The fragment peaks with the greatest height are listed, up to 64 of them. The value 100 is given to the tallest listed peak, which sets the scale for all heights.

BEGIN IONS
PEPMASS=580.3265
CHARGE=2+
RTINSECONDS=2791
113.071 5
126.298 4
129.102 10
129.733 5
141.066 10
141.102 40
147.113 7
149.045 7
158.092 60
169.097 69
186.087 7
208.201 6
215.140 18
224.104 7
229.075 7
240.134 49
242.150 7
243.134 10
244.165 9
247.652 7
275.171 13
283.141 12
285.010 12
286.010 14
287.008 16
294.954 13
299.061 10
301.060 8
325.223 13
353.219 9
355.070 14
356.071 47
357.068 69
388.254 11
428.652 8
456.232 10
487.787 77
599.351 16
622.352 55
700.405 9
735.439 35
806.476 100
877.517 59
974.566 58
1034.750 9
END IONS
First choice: NAPAAISFLQK (prob. 0.99)
Modified residues: none; Formula: C53H86N14O15; Monoisotopic mass: 1158.6397 Da; Cleavages seen: 8 of 10; Source protein: Integrator complex subunit 1 (INTS1, Q8N201); Residues: 1970-1980; Species: Homo sapiens; Precursor neutral mass: 1158.638 Da; Order taken from the database: N1-A2, S7-F8
Matched peaks: 806.48 is y7, 487.79 is y9++, 169.10 is AP internal, 158.09 is a2, 877.52 is y8, 974.57 is y9, 622.35 is y5, 240.13 is APA internal, 141.10 is AP-CO internal, 735.44 is y6, 275.17 is y2, 283.14 is b3, 388.25 is y3, 129.10 is y1-H2O, 353.22 is PAAI internal, 147.11 is y1, 186.09 is b2, 242.15 is LQ internal

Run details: Species sampled: Homo sapiens. The technique used to fragment the peptides was HCD.